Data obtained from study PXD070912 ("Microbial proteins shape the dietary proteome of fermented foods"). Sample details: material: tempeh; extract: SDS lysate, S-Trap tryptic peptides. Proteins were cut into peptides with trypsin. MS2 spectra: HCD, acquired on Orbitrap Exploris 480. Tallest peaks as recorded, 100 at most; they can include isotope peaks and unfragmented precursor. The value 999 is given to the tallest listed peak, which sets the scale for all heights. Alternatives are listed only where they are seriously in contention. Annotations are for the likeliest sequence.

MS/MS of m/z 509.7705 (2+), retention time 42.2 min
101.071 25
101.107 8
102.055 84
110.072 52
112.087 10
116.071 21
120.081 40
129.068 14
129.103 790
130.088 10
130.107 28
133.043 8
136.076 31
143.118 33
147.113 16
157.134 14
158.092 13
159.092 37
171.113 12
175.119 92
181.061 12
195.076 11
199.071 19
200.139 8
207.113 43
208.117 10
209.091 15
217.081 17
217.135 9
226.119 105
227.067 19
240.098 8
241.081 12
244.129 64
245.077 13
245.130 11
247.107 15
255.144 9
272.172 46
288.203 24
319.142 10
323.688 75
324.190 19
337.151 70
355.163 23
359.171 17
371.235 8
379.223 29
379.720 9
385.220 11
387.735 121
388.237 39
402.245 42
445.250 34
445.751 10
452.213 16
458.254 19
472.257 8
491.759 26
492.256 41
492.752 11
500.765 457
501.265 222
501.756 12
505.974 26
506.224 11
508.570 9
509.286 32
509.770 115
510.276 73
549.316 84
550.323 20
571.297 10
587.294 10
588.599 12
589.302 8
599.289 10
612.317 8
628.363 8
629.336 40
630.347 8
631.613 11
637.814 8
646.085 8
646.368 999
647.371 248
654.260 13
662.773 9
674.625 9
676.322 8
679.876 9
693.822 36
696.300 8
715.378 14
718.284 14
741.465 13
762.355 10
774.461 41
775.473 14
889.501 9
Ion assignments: [(175.12, "y1 +R"), (288.20, "y2 +L"), (402.25, "y3 +N"), (549.32, "y4 +F"), (646.37, "y5 +P"), (323.69, "y5(2+)"), (774.46, "y6 +K"), (387.74, "y6(2+)"), (445.25, "y7(2+) +D"), (245.08, "b2 +ED"), (158.09, "y1-17"), (385.22, "y3-17"), (629.34, "y5-17"), (379.22, "y6-17(2+)"), (227.07, "b2-18"), (355.16, "b3-18"), (452.21, "b4-18"), (599.29, "b5-18"), (102.06, "a1"), (217.08, "a2"), (500.77, "p-18(2+)"), (509.77, "p(2+)"), (217.14, "int PF-28"), (244.13, "int DK"), (245.13, "int PF"), (359.17, "int PFN"), (472.26, "int PFNL"), (101.11, "Imm-K"), (112.09, "Imm-R-17"), (120.08, "Imm-F"), (324.19, "y5(2+) M+1"), (388.24, "y6(2+) M+1"), (445.75, "y7(2+) M+1"), (501.27, "p-18(2+) M+1"), (510.28, "p(2+) M+1"), (550.32, "y4 M+1"), (647.37, "y5 M+1")]
Best candidate: EDKPFNLR (99%)
Theoretical neutral mass: 1017.5243 Da; Error: +2.1 ppm; Share of listed intensity explained: 62%; Bonds covered: 7 of 7; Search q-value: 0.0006; Termini: one end was not made by the enzyme; Residues whose order the peaks leave open: none